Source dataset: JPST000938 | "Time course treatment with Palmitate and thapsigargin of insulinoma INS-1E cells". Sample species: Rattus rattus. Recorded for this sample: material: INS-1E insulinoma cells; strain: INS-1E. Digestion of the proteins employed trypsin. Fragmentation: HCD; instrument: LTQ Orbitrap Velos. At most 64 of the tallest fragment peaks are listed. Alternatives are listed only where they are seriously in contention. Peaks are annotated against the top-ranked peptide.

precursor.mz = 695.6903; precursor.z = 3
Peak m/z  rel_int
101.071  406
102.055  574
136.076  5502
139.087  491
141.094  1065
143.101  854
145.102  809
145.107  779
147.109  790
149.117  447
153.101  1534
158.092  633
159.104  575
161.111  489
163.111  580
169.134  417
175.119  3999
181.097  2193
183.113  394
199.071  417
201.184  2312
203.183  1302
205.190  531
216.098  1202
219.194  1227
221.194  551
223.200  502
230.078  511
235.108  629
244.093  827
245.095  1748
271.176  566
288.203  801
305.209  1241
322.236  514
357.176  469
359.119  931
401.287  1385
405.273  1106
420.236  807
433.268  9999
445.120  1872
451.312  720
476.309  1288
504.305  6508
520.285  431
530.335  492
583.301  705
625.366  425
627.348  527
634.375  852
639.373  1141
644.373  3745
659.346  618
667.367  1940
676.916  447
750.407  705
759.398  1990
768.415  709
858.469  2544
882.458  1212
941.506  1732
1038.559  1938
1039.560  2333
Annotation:
| m/z | ion |
|---|---|
| 175.12 | y1 +R |
| 288.20 | y2 +L |
| 401.29 | y3 +L |
| 530.34 | y4 +E |
| 644.37 | y5 +N |
| 759.40 | y6 +D |
| 858.47 | y7 +V |
| 433.27 | b1 +[+304.2054]-Q |
| 504.31 | b2 +A |
| 667.37 | b3 +Y |
| 768.42 | b4 +T |
| 882.46 | b5 +N |
| 158.09 | y1-NH3 |
| 271.18 | y2-NH3 |
| 627.35 | y5-NH3 |
| 941.51 | y8-CH4SO |
| 1038.56 | y9-CH4SO |
| 750.41 | b4-H2O |
| 405.27 | a1 |
| 476.31 | a2 |
| 639.37 | a3 |
| 216.10 | internal-TN |
| 230.08 | internal-DN |
| 235.11 | internal-AY |
| 244.09 | internal-NE |
| 245.10 | internal-PM[+15.9949] |
| 357.18 | internal-NEL |
| 359.12 | internal-DNE |
| 101.07 | immonium Q |
| 102.06 | immonium E |
| 136.08 | immonium Y |
| 305.21 | cleaved tag |
| 1039.56 | y9-CH4SO M+1 |
Best match: [+304.2054]-QAYTNTPM[+15.9949]VDNELLR (confidence 99%)
Modifications: an iTRAQ 8-plex tag on the N-terminus and oxidation on M8; Chemical formula: C82[13C]7H145N24[15N]O30S; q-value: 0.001; Order not fixed by the main ion series: T6-M8